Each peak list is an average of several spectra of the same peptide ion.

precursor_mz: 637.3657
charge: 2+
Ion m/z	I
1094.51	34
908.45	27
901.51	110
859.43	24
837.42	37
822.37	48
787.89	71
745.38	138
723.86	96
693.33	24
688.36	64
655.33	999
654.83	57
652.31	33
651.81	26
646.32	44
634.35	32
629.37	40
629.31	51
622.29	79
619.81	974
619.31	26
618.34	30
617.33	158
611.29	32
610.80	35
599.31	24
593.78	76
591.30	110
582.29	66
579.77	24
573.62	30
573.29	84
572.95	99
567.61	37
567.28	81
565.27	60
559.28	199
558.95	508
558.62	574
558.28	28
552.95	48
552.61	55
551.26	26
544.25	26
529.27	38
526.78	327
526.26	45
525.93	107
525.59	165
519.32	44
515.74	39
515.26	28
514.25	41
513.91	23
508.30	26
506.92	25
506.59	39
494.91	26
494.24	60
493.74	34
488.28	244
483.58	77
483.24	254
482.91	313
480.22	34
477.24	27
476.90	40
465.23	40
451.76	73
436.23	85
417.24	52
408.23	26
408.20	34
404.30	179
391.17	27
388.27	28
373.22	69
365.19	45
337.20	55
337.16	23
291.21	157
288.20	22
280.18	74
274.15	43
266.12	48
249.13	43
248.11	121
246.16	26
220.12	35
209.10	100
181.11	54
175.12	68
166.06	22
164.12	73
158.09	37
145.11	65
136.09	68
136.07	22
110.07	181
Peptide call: (+144.10)-EVPAVDDLK(+144.10)
ID confidence: 0.90
Not ruled out: -
Mods: an iTRAQ 4-plex tag on the N-terminus and an iTRAQ 4-plex tag on K9
Molecular formula: C51[13C]6H96N12[15N]2O18
Calculated monoisotopic mass: 1272.7169 Da
Order taken from the database: P3-V5
Peaks accounted for:
145.11 → whole tag
246.16 → a1
274.15 → b1
291.21 → y1
373.22 → b2
404.30 → y2
519.32 → y3
617.33 → y4-NH3
618.34 → y4-NH3 iso1
634.35 → y4
901.51 → y7

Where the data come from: Species sampled: Plasmodium falciparum. The peptide ions were fragmented by HCD.